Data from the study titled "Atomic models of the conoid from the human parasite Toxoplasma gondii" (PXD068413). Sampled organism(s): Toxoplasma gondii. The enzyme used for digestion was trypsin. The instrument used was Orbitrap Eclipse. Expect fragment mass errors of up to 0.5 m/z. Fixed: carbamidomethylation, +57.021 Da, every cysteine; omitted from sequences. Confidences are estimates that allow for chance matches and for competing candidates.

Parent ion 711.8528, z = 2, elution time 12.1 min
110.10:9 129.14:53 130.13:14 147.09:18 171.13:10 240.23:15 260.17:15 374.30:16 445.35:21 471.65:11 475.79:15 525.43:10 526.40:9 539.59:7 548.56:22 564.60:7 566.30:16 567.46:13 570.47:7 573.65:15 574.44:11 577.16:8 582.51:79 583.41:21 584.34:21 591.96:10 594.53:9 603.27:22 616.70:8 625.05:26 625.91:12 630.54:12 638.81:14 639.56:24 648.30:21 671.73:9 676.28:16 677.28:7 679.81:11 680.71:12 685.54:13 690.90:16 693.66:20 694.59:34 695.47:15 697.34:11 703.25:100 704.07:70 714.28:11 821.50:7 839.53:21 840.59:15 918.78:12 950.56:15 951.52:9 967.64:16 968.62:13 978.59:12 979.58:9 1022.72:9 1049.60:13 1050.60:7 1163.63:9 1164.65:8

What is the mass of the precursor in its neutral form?
A neutral mass of 1421.691 Da follows from (m/z − 1.00728) × 2.

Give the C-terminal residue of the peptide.
K (lysine).

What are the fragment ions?
110.10 (immonium H) | 129.14 (y1-H2O) | 147.09 (y1) | 171.13 (a2) | 260.17 (y2) | 374.30 (y3) | 445.35 (y4) | 539.59 (y9-H2O^2) | 548.56 (y9^2) | 564.60 (y5-H2O) | 566.30 (b5-H2O) | 582.51 (y5) | 583.41 (y5 iso1) | 584.34 (b5) | 703.25 (parent-H2O^2) | 821.50 (y7-H2O) | 839.53 (y7) | 950.56 (y8-NH3 or a8) | 967.64 (y8) | 978.59 (b8) | 979.58 (b8 iso1) | 1049.60 (b9) | 1050.60 (b9 iso1) | 1163.63 (b10) | 1164.65 (b10 iso1)

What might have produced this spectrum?
(-17.03)-QSEKQEQHANLK, probability 99%

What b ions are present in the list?
b5, b8, b9 and b10.